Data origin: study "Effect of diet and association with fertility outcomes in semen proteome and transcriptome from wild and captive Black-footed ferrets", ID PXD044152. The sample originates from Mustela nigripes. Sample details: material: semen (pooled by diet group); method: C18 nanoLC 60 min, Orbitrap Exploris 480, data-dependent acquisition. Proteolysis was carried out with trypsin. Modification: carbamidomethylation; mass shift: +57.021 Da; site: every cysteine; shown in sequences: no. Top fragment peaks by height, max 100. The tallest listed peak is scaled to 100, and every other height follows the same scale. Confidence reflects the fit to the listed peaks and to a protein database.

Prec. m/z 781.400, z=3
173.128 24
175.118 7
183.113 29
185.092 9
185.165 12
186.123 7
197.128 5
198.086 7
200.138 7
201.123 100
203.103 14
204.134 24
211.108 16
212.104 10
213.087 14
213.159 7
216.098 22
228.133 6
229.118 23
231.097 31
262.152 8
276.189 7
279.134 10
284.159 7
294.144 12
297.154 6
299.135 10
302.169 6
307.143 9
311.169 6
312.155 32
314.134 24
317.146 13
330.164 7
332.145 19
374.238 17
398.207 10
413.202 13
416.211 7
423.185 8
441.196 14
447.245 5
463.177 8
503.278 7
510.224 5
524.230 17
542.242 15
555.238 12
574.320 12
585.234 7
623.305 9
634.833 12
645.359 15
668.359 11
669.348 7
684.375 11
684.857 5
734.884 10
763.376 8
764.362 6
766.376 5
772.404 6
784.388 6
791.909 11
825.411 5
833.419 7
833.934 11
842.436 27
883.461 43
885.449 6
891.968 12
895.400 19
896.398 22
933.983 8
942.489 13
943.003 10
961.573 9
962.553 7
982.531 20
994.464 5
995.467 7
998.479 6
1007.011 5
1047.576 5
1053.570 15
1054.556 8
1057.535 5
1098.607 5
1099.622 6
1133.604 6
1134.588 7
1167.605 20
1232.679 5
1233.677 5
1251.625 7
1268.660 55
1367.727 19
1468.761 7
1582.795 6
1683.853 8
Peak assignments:
204.134  y2+
374.238  y4+
503.278  y5+
574.320  y6+
645.359  y7+
883.461  y9+
982.531  y10+
1053.570  y11+
1167.605  y12+
1268.660  y13+
634.833  y13++
1367.727  y14+
684.375  y14++
1468.761  y15+
734.884  y15++
1582.795  y16+
791.909  y16++
1683.853  y17+
842.436  y17++
891.968  y18++
942.489  y19++
1007.011  y20++
1057.535  y21++
229.118  b2+
330.164  b3+
186.123  y2-H2O+
1251.625  y13-NH3+
833.419  y17-H2O++
833.934  y17-NH3++
933.983  y19-NH3++
211.108  b2-H2O+
312.155  b3-H2O+
441.196  b4-H2O+
542.242  b5-H2O+
201.123  a2+
302.169  a3+
198.086  internal-TN-H2O
203.103  internal-TE-CO
213.087  internal-TE-H2O
216.098  internal-TN
228.133  internal-GLG
231.097  internal-TE
299.135  internal-TNT-H2O
314.134  internal-TET-H2O
317.146  internal-TNT
332.145  internal-TET
416.211  internal-TVTN
Likeliest peptide: EVTETVTNTVTNAVTHAAEGLGK
Posterior probability: 99%
Modifications: none
Intensity explained: 63%
Bond coverage: 18 of 22
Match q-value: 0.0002
Measured neutral mass: 2341.178 Da